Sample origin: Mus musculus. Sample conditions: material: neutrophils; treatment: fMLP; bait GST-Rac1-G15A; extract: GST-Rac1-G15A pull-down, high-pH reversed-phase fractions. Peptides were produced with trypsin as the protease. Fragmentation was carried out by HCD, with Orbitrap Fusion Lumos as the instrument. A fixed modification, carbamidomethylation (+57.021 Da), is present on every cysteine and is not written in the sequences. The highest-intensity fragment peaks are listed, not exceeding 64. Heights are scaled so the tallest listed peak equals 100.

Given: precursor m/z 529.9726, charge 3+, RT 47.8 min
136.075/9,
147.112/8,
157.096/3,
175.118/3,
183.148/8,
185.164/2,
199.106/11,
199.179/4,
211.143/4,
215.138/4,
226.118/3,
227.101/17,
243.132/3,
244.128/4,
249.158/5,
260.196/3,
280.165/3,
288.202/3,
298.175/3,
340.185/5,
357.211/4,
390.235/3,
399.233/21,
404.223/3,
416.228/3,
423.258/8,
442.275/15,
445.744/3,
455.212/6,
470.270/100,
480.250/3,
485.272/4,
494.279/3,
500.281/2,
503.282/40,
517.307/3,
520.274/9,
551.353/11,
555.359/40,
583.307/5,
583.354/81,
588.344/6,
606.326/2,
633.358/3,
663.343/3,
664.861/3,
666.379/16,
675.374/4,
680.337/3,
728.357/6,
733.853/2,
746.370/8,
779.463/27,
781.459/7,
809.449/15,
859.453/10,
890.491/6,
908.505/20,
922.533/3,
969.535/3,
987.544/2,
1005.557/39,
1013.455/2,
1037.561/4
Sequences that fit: {"RIEAIPQ[Deamidated]IDKYLK": "99%"}
Bond coverage: 10 of 12
Organism: Schistosoma japonicum
Precursor neutral mass: 1586.896 Da
Stretches of unproven order: R1-E3
Annotated peaks:
136.075/9 = imm Y,
147.112/8 = y1,
157.096/3 = ?,
175.118/3 = ?,
183.148/8 = int. IP-CO,
185.164/2 = ?,
199.106/11 = int. PQ[Deamidated]-CO,
199.179/4 = ?,
211.143/4 = int. IP,
215.138/4 = int. IE-CO,
226.118/3 = ?,
227.101/17 = int. PQ[Deamidated],
243.132/3 = int. IE,
244.128/4 = int. DK,
249.158/5 = ?,
260.196/3 = y2,
280.165/3 = ?,
288.202/3 = ?,
298.175/3 = ?,
340.185/5 = int. IPQ[Deamidated],
357.211/4 = int. IDK,
390.235/3 = y6++,
399.233/21 = b3,
404.223/3 = ?,
416.228/3 = ?,
423.258/8 = y3,
442.275/15 = a4,
445.744/3 = ?,
455.212/6 = int. PQ[Deamidated]ID,
470.270/100 = b4,
480.250/3 = ?,
485.272/4 = ?,
494.279/3 = y8-H2O++,
500.281/2 = ?,
503.282/40 = y8++,
517.307/3 = ?,
520.274/9 = int. IDKY,
551.353/11 = y4,
555.359/40 = a5,
583.307/5 = int. PQ[Deamidated]IDK,
583.354/81 = b5,
588.344/6 = ?,
606.326/2 = ?,
633.358/3 = ?,
663.343/3 = ?,
664.861/3 = b11++,
666.379/16 = y5,
675.374/4 = ?,
680.337/3 = ?,
728.357/6 = ?,
733.853/2 = ?,
746.370/8 = int. PQ[Deamidated]IDKY,
779.463/27 = y6,
781.459/7 = a7,
809.449/15 = b7,
859.453/10 = ?,
890.491/6 = y7-H2O,
908.505/20 = y7,
922.533/3 = b8,
969.535/3 = ?,
987.544/2 = y8-H2O,
1005.557/39 = y8,
1013.455/2 = ?,
1037.561/4 = b9